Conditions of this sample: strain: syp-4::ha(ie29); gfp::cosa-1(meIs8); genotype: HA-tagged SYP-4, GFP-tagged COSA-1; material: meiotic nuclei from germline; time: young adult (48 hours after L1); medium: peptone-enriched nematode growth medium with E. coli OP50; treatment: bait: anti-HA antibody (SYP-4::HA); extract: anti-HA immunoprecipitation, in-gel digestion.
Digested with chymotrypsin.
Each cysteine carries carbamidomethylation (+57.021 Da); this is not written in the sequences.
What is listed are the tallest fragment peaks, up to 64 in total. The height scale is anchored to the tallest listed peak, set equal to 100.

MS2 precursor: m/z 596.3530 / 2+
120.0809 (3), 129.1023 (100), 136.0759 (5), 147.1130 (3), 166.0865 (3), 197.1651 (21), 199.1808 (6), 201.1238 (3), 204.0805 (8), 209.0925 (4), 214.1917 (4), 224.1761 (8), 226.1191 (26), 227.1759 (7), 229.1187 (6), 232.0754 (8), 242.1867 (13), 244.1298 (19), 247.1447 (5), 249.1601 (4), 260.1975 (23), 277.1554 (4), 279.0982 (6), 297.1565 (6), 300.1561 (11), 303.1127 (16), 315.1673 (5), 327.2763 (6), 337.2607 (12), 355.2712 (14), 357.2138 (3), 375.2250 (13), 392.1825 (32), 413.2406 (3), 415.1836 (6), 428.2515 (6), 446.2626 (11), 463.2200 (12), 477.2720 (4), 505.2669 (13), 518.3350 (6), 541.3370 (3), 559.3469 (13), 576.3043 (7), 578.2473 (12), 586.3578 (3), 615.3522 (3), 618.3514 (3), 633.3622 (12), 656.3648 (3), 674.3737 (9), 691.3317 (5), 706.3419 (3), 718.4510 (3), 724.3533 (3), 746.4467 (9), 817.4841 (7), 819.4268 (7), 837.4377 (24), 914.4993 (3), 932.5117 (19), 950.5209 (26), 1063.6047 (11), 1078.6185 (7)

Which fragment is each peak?
- 136.0759: immonium Y
- 199.1808: internal-LI-CO
- 201.1238: internal-DL-CO
- 214.1917: a(2)
- 224.1761: b(2)-H2O
- 227.1759: internal-LI
- 229.1187: internal-DL
- 242.1867: b(2)
- 244.1298: internal-DK
- 249.1601: internal-IY-CO
- 260.1975: y(2)
- 277.1554: internal-IY
- 279.0982: internal-YD
- 300.1561: internal-DLA
- 315.1673: internal-ADK
- 327.2763: a(3)
- 337.2607: b(3)-H2O
- 355.2712: b(3)
- 357.2138: y(3)-H2O
- 375.2250: y(3)
- 392.1825: internal-IYD
- 415.1836: internal-DLAD
- 428.2515: y(4)-H2O
- 446.2626: y(4)
- 463.2200: internal-YDLA
- 505.2669: internal-LIYD
- 518.3350: b(4)
- 541.3370: y(5)-H2O
- 559.3469: y(5)
- 615.3522: b(5)-H2O
- 633.3622: b(5)
- 656.3648: y(6)-H2O
- 674.3737: y(6)
- 718.4510: a(6)
- 746.4467: b(6)
- 817.4841: b(7)
- 819.4268: y(7)-H2O
- 837.4377: y(7)
- 914.4993: b(8)-H2O
- 932.5117: b(8)
- 950.5209: y(8)
- 1063.6047: y(9)

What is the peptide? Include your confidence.
1. KLIYDLADKL [99%]